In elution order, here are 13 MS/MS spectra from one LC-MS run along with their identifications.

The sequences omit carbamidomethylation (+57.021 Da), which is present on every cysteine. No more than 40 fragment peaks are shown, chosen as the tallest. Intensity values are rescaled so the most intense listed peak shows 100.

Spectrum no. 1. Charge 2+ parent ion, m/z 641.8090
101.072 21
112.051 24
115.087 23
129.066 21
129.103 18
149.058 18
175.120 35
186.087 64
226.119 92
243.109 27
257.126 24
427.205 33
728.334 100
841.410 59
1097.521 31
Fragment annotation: 101.072 -> imm Q, 129.066 -> int GA, 175.120 -> y1, 186.087 -> b2, 243.109 -> b3, 257.126 -> int QGA, 427.205 -> y3, 728.334 -> y6, 841.410 -> y7, 1097.521 -> y10
Interpretation: GQGAQLSVDHDR
How sure: very strong, 99%
Formula: C51H83N19O20
Calculated monoisotopic mass: 1281.6062 Da
Explained intensity: 70%
Bond coverage: 6 of 11
Residues the ladder does not order: G1-Q2, A4-Q5, S7-D9, H10-D11

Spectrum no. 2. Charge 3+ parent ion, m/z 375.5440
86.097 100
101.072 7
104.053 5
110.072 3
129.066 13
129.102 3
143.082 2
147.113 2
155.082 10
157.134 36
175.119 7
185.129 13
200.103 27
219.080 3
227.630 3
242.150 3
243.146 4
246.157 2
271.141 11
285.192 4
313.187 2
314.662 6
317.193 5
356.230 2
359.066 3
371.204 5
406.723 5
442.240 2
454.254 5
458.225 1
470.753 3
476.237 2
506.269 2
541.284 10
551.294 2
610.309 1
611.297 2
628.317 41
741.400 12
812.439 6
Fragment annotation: 86.097 -> imm L/I, 101.072 -> int AG-CO, 110.072 -> imm H, 129.066 -> int AG, 143.082 -> int AA, 157.134 -> a2, 175.119 -> y1, 185.129 -> b2, 200.103 -> int AGA, 227.630 -> y4^2, 242.150 -> b3, 246.157 -> y2, 271.141 -> int AGAA, 285.192 -> a4, 313.187 -> b4, 314.662 -> y6^2, 317.193 -> y3, 371.204 -> y7^2, 406.723 -> y8^2, 442.240 -> y9^2, 454.254 -> y4, 470.753 -> y10^2, 506.269 -> y11^2, 541.284 -> y5, 610.309 -> y6-H2O, 628.317 -> y6, 741.400 -> y7, 812.439 -> y8
Interpretation: LAGAAISSHAAR
How sure: very strong, 99%
Formula: C47H81N17O15
Calculated monoisotopic mass: 1123.6098 Da
Explained intensity: 90%
Bond coverage: 11 of 11
Residues the ladder does not order: none

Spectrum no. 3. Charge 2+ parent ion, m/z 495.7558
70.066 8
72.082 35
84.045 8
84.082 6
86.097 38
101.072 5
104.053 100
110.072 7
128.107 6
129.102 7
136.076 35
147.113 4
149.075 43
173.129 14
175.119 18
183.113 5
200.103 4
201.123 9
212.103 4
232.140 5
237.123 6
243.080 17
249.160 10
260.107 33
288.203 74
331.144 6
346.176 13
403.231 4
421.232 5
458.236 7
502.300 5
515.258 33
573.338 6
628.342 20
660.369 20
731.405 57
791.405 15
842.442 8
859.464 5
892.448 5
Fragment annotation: 72.082 -> imm V, 84.045 -> imm Q-NH3, 86.097 -> imm L/I, 101.072 -> imm Q, 104.053 -> imm M, 175.119 -> y1, 200.103 -> int QA, 243.080 -> b2-NH3, 260.107 -> b2, 288.203 -> y2, 331.144 -> b3, 403.231 -> y3, 421.232 -> y8-H2O^2, 502.300 -> y4, 573.338 -> y5, 660.369 -> y6, 731.405 -> y7, 842.442 -> y8-NH3, 859.464 -> y8
Interpretation: MQASAVDIR
How sure: very strong, 99%
Formula: C40H71N13O14S
Calculated monoisotopic mass: 989.4964 Da
Explained intensity: 63%
Bond coverage: 8 of 8
Residues the ladder does not order: none
Probable second peptide in the scan: VTYLGPEGR (2+), giving 201.123 -> b2, 232.140 -> y2, 458.236 -> y4, 515.258 -> y5, 628.342 -> y6, 791.405 -> y7, 892.448 -> y8

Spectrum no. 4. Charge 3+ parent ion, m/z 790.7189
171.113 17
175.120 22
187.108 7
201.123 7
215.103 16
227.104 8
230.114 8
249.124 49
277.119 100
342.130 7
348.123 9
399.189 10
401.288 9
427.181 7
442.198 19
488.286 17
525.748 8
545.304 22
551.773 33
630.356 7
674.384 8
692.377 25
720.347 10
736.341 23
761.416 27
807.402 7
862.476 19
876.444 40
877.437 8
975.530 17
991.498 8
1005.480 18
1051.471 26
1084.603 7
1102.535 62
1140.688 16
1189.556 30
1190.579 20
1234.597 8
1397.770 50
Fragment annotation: 175.120 -> y1, 230.114 -> b2, 342.130 -> int PED, 401.288 -> y3, 427.181 -> b4-NH3, 525.748 -> b10-H2O^2, 551.773 -> y10^2, 674.384 -> y6, 761.416 -> y7, 876.444 -> y8, 1005.480 -> y9, 1051.471 -> b10-NH3, 1102.535 -> y10
Interpretation: QTDVASLHSEISPEDSSADIIR
How sure: strong, 90%
Formula: C98H160N28O40
Calculated monoisotopic mass: 2369.1347 Da
Explained intensity: 34%
Bond coverage: 8 of 21
Residues the ladder does not order: Q1-T2, D3-S12, S17-D19

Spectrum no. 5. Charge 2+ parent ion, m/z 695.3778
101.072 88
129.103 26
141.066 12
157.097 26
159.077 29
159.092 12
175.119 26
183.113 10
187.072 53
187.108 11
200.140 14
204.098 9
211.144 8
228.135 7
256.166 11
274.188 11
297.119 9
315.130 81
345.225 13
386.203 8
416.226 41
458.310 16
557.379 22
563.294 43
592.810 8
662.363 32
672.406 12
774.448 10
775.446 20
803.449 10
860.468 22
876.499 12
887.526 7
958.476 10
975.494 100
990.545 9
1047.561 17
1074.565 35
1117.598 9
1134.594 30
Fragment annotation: 129.103 -> a2, 157.097 -> b2, 175.119 -> y1, 256.166 -> b3, 386.203 -> int GNTL, 416.226 -> y4, 563.294 -> y5, 662.363 -> y6, 775.446 -> y7, 876.499 -> y8, 990.545 -> y9, 1047.561 -> y10, 1134.594 -> y11
Interpretation: GVVSGNTLVFPSGR
How sure: very strong, 99%
Formula: C61H100N18O19
Calculated monoisotopic mass: 1388.7412 Da
Explained intensity: 33%
Bond coverage: 10 of 13
Residues the ladder does not order: G1-V2, P11-G13
Probable second peptide in the scan: GEQVDGMDVLAVR (2+), giving 187.072 -> b2, 274.188 -> y2, 315.130 -> b3, 345.225 -> y3, 458.310 -> y4, 557.379 -> y5, 672.406 -> y6, 803.449 -> y7, 860.468 -> y8, 975.494 -> y9, 1074.565 -> y10

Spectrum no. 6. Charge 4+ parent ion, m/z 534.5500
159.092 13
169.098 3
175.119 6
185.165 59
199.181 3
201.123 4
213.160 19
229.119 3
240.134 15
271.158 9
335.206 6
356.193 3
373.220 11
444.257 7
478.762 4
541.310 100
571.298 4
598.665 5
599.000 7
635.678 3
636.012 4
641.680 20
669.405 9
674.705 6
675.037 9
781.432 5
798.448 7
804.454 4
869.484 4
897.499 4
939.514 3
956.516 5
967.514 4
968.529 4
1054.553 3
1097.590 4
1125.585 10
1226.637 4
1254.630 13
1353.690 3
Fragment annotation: 159.092 -> imm W, 169.098 -> int PA, 175.119 -> y1, 185.165 -> a2, 201.123 -> int VE-CO, 213.160 -> b2, 229.119 -> int VE, 271.158 -> y5^2, 335.206 -> y6^2, 356.193 -> y3-NH3, 373.220 -> y3, 444.257 -> y4, 478.762 -> y9^2, 541.310 -> y5, 571.298 -> int EWVR, 598.665 -> y15^3, 599.000 -> y15^3 M+1, 641.680 -> y16^3, 669.405 -> y6, 674.705 -> y17^3, 675.037 -> y17^3 M+1, 798.448 -> y7, 804.454 -> y14^2, 869.484 -> y8, 897.499 -> y15^2, 956.516 -> y9
Interpretation: LVEWVRPLWSAEKPAPTR
How sure: very strong, 99%
Formula: C100H155N27O25
Calculated monoisotopic mass: 2134.1687 Da
Explained intensity: 81%
Bond coverage: 12 of 17
Residues the ladder does not order: V5-W9, P16-T17

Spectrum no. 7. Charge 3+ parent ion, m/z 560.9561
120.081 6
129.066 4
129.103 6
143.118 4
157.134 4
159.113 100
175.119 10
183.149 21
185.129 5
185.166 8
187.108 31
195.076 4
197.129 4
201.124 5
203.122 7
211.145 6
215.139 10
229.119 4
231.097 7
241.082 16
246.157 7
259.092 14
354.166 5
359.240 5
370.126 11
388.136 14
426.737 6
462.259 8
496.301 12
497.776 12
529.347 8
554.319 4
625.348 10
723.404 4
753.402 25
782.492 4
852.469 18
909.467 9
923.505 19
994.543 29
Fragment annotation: 157.134 -> int IA-CO, 159.113 -> a2, 175.119 -> y1, 185.129 -> int IA, 187.108 -> b2, 201.124 -> int VE-CO, 229.119 -> int VE, 231.097 -> int EE-CO, 241.082 -> int EE-H2O, 246.157 -> y2, 259.092 -> int EE, 359.240 -> y3, 370.126 -> int EEE-H2O, 388.136 -> int EEE, 426.737 -> y7^2, 462.259 -> y8^2, 496.301 -> y4, 497.776 -> y9^2, 554.319 -> y10^2, 625.348 -> y5, 753.402 -> y6, 852.469 -> y7, 923.505 -> y8, 994.543 -> y9
Interpretation: SVEEEIAAVQEHLAR
How sure: very strong, 99%
Formula: C71H117N21O26
Calculated monoisotopic mass: 1679.8479 Da
Explained intensity: 77%
Bond coverage: 11 of 14
Residues the ladder does not order: S1-V2

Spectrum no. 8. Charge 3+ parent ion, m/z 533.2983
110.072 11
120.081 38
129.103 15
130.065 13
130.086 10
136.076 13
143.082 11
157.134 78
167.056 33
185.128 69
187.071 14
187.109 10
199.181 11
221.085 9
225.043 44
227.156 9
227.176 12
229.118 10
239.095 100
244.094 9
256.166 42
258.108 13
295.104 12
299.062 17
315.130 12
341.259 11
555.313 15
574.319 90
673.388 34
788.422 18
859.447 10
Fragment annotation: 129.103 -> y1-H2O, 130.086 -> y1-NH3, 143.082 -> int AA, 157.134 -> a2, 185.128 -> b2, 187.071 -> int DA, 199.181 -> int II-CO, 227.176 -> int II, 229.118 -> int ID, 244.094 -> int GAD, 256.166 -> b3, 258.108 -> int DAA, 315.130 -> int GADA, 574.319 -> y6, 673.388 -> y7, 788.422 -> y8, 859.447 -> y9
Interpretation: ALAIIDAAADVGADAIK
How sure: strong, 90%
Formula: C70H120N18O24
Calculated monoisotopic mass: 1596.8723 Da
Explained intensity: 58%
Bond coverage: 6 of 16
Residues the ladder does not order: A1-L2, I4-A8, G12-K17

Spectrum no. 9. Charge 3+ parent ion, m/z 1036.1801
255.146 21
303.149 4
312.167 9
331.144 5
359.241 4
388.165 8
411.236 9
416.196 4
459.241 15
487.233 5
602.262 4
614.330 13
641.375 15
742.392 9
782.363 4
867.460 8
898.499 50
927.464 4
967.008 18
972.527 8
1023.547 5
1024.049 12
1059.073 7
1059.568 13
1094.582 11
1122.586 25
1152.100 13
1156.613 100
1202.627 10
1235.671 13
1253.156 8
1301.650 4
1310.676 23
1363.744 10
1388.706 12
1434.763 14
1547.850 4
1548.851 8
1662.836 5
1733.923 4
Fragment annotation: 303.149 -> a4, 331.144 -> b4, 359.241 -> y3, 388.165 -> b5, 459.241 -> a6, 487.233 -> b6, 602.262 -> b7, 867.460 -> y16^2, 898.499 -> y8, 967.008 -> y18^2, 1023.547 -> y19^2, 1059.073 -> y20^2, 1059.568 -> y20^2 M+1, 1094.582 -> y21^2, 1122.586 -> y10, 1152.100 -> y22^2, 1202.627 -> y23^2, 1235.671 -> y11, 1253.156 -> y24^2, 1310.676 -> y25^2, 1363.744 -> y12, 1388.706 -> y27^2, 1434.763 -> y13, 1547.850 -> y14, 1733.923 -> y16
Interpretation: AAGMGVDTTDAALAQADLAQLSHPAELELAR
How sure: strong, 90%
Formula: C131H216N38O47S
Calculated monoisotopic mass: 3105.5401 Da
Explained intensity: 57%
Bond coverage: 18 of 30
Residues the ladder does not order: A1-M4, A14-Q15, A16-D17, S22-H23, P24-E28, L29-R31

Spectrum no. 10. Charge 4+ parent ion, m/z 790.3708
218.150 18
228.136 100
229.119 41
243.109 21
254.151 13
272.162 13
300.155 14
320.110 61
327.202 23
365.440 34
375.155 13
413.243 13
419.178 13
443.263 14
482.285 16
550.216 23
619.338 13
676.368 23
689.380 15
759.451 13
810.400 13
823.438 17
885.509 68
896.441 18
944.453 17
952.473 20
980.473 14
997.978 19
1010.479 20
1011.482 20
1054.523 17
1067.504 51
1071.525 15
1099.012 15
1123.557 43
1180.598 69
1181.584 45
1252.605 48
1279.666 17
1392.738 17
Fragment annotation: 254.151 -> int VTA-H2O, 272.162 -> int VTA, 300.155 -> int IDA, 320.110 -> b3, 413.243 -> int AELV, 419.178 -> int GMMV, 482.285 -> y4, 550.216 -> b5, 619.338 -> y5, 676.368 -> y6, 823.438 -> y7, 896.441 -> y16-NH3^2, 952.473 -> y8, 997.978 -> y18^2, 1054.523 -> y19^2, 1067.504 -> y9, 1180.598 -> y10, 1279.666 -> y11, 1392.738 -> y12
Interpretation: MGMMVTANQSIDADTAELVIDEFGHHAVR
How sure: strong, 90%
Formula: C133H212N38O45S3
Calculated monoisotopic mass: 3157.4631 Da
Explained intensity: 42%
Bond coverage: 13 of 28
Residues the ladder does not order: M1-M3, M4-V5, T6-S10, D12-E17, H26-R29

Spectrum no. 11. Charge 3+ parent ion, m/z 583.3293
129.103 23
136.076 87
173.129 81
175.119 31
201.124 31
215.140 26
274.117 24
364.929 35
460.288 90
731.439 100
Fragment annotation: 173.129 -> a2, 175.119 -> y1, 201.124 -> b2, 215.140 -> int IT, 460.288 -> y4, 731.439 -> y7
Interpretation: SITNFIGNAVATVVVSR
How sure: strong, 90%
Formula: C77H130N22O24
Calculated monoisotopic mass: 1746.9628 Da
Explained intensity: 68%
Bond coverage: 4 of 16
Residues the ladder does not order: S1-I2, T3-V10, A11-V13, V14-S16

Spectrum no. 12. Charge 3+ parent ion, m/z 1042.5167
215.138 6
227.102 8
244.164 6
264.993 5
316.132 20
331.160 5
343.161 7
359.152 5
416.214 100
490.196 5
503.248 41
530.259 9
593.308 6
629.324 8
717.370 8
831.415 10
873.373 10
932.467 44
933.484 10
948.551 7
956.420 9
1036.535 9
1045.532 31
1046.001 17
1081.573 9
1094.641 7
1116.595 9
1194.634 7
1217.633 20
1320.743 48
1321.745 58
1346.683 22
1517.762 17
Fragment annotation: 215.138 -> int IT, 316.132 -> int WE, 331.160 -> b3, 343.161 -> int PSTG, 416.214 -> y4, 503.248 -> y5, 530.259 -> b5, 629.324 -> b6, 717.370 -> y7, 831.415 -> y8, 932.467 -> y9, 1036.535 -> b9, 1045.532 -> y10, 1116.595 -> y11, 1217.633 -> y12, 1346.683 -> y13
Interpretation: TTQAQVFLFPSTGTGGWETAITNTLSPGDK
How sure: strong, 90%
Formula: C139H213N35O47
Calculated monoisotopic mass: 3124.5353 Da
Explained intensity: 60%
Bond coverage: 13 of 29
Residues the ladder does not order: T1-Q3, A4-Q5, F7-F9, P10-W17, T24-L25, P27-K30

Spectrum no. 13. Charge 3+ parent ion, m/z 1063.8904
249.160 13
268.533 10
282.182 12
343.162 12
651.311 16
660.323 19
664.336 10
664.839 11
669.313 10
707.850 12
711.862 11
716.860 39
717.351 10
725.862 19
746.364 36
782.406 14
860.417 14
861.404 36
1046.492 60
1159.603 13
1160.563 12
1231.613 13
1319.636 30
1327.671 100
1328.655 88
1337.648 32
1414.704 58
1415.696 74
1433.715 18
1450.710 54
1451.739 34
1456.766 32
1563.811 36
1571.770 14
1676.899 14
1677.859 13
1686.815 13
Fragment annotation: 249.160 -> a2, 282.182 -> int PAL, 660.323 -> b12-H2O^2, 664.336 -> y12^2, 664.839 -> y12^2 M+1, 669.313 -> b12^2, 707.850 -> y13^2, 716.860 -> b13-H2O^2, 725.862 -> b13^2, 746.364 -> y7, 782.406 -> b14^2, 860.417 -> y8, 1046.492 -> y9, 1319.636 -> b12-H2O, 1327.671 -> y12, 1337.648 -> b12, 1414.704 -> y13, 1415.696 -> y13 M+1, 1450.710 -> b13, 1563.811 -> b14, 1676.899 -> b15
Interpretation: YLTLDGHVYSSTIILVSPALWNGLDDAQK
How sure: strong, 90%
Formula: C146H225N35O45
Calculated monoisotopic mass: 3188.6394 Da
Explained intensity: 66%
Bond coverage: 9 of 28
Residues the ladder does not order: Y1-T12, P18-L20, G23-K29

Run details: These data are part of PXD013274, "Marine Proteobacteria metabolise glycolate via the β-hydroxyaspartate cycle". Taxon: Paracoccus denitrificans PD1222. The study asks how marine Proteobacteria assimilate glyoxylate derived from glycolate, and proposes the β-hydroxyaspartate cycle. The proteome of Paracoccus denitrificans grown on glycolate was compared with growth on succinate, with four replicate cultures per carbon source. Experimental condition: strain: PD1222; material: cells; time: mid-exponential phase; extract: SDS lysate, tryptic peptides (SP3). The proteins had been digested by trypsin. Instrument: Q Exactive.